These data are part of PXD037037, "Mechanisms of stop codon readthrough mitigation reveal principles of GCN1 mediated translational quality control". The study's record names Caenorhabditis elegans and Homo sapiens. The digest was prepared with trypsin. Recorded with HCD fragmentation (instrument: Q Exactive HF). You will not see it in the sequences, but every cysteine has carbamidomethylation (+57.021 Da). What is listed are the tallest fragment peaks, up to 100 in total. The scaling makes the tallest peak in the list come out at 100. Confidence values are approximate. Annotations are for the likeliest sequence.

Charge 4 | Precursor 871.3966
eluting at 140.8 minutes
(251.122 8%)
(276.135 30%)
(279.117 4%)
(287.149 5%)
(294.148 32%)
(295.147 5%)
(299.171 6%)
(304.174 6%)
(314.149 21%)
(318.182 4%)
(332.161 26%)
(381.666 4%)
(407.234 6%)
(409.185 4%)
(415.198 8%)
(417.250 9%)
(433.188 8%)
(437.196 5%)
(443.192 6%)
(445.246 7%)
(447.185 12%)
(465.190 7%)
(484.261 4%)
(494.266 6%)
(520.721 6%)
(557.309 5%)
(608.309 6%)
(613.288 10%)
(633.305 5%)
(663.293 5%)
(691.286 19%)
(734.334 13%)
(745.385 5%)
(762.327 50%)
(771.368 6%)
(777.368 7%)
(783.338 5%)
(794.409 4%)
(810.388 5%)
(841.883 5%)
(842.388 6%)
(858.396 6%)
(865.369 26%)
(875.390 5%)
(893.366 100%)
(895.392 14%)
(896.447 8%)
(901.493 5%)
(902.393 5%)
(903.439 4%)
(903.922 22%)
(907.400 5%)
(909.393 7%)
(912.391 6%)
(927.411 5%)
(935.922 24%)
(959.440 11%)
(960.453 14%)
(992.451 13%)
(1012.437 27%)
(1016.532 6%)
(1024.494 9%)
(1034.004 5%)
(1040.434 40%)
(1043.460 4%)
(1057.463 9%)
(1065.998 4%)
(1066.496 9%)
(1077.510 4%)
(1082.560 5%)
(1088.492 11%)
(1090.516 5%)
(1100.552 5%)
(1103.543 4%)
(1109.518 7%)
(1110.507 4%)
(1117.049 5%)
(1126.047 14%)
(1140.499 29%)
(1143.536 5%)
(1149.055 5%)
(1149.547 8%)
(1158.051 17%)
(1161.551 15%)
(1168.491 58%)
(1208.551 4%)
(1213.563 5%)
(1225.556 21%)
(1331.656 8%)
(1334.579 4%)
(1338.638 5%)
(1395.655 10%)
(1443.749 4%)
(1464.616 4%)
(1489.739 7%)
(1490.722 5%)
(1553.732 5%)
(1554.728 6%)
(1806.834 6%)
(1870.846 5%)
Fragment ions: no assignments
Ranked matches: unidentified
Precursor neutral mass: 3481.557 Da